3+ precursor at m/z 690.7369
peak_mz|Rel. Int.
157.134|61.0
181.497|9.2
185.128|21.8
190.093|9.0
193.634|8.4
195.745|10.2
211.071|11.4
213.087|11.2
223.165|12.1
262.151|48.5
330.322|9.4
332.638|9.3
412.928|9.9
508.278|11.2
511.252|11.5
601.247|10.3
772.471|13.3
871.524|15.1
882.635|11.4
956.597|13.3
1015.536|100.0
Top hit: ALKKPFGTLVPDAQVTKEK (prob. 0.60)
Peaks accounted for: a(2) (157.134); b(2) (185.128); internal PD (213.087); y(9) 2+ (508.278); internal PDAQV (511.252); b(9) (956.597); y(9) (1015.536)

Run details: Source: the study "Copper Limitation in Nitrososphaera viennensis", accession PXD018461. The sample is from Nitrososphaera viennensis EN76. Recorded for this sample: strain: EN76; material: cells; treatment: copper limitation (TETA chelator); time: 13 days; extract: TRIzol protein extract. Digestion of the proteins employed trypsin. Data acquired on Q Exactive Plus. Charge deconvolution was applied to those fragments whose charge was readable.